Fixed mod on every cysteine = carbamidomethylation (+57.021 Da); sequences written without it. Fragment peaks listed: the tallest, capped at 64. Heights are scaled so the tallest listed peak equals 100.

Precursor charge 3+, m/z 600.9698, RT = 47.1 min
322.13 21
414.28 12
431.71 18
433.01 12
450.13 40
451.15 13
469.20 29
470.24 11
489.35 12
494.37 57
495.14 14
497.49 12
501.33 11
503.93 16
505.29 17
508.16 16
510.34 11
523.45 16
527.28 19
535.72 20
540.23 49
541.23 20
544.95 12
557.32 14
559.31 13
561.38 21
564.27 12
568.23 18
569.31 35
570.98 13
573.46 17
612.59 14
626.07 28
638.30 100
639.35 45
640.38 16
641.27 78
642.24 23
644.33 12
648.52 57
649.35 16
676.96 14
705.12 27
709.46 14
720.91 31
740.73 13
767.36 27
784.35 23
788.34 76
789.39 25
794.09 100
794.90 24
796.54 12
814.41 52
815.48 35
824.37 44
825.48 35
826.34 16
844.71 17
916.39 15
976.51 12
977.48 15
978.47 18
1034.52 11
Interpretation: ITGLKDSVYGEGMQFR
Reliability: 0.99
Not ruled out: none in contention
Modifications: none; Error: -0.0 ppm; Backbone bonds with an ion: 7 of 15; From protein: Prohibitin (TCDM_03905, V5DJ73); Protein's organism: Trypanosoma cruzi; Observed mass: 1799.888 Da
Assigned peaks: y2 at 322.13; y3 at 450.13; y5 at 638.30; y6 at 767.36; y7 at 824.37; y8^2 at 494.37; y14^2 at 794.09; b8 at 814.41; b9 at 977.48; b9^2 at 489.35; b10 at 1034.52; y4-17 at 564.27; b11-18^2 at 573.46; y3+i at 451.15; y5+i at 639.35; b8+i at 815.48

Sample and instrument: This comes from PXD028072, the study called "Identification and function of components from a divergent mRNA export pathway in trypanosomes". The sample material stems from Trypanosoma cruzi Dm28c. Conditions of this sample: strain: Dm28c; genotype: wild type. Digestion: trypsin. Data were collected on LTQ Orbitrap XL ETD. Low-resolution MS/MS; allow 0.5 m/z on fragment masses.